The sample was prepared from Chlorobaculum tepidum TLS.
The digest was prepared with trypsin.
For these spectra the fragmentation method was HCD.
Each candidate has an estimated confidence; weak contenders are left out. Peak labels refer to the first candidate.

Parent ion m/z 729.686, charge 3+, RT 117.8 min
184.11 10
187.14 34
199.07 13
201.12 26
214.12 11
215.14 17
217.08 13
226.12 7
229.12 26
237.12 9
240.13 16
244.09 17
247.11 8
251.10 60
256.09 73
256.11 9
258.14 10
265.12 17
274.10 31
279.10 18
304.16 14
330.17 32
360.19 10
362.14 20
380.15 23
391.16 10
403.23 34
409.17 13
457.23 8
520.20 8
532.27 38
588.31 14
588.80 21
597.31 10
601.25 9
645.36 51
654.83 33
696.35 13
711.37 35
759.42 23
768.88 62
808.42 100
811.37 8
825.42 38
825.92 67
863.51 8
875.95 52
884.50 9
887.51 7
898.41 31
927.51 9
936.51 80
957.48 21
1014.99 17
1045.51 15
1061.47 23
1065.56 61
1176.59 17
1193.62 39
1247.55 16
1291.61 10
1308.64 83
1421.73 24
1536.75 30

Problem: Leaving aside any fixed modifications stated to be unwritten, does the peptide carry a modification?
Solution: No modifications to list.

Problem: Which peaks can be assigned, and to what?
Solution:
304.16 y2
403.23 y3
532.27 y4
645.36 y5
808.42 y6
936.51 y7
1065.56 y8
1193.62 y9
597.31 y9 2+
1308.64 y10
654.83 y10 2+
1421.73 y11
711.37 y11 2+
1536.75 y12
768.88 y12 2+
825.42 y13 2+
875.95 y14 2+
957.48 y15 2+
1014.99 y16 2+
274.10 b3
1176.59 y9-NH3
588.31 y9-H2O 2+
588.80 y9-NH3 2+
1291.61 y10-NH3
256.09 b3-H2O
520.20 b5-H2O
187.14 int(TL-CO)
199.07 int(TD-H2O)
201.12 int(LD-CO)
215.14 int(TL)
217.08 int(TD)
229.12 int(LD)
237.12 int(YT-CO)
240.13 int(EK-H2O)
244.09 int(DQ)
247.11 int(YT-H2O)
251.10 int(DY-CO)
258.14 int(EK)
265.12 int(YT)
279.10 int(DY)
330.17 int(TLD)
362.14 int(TDY-H2O)
380.15 int(TDY)
457.23 int(LDID)
825.92 y13 2+ 13C

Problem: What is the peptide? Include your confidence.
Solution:
1) GTDYTLDIDQEKYLEVER (high)

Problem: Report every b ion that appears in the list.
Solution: b3.

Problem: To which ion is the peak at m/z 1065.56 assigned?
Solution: The ion y8 gives the peak at m/z 1065.56; it corresponds to the last 8 residues (EKYLEVER), charge 1+.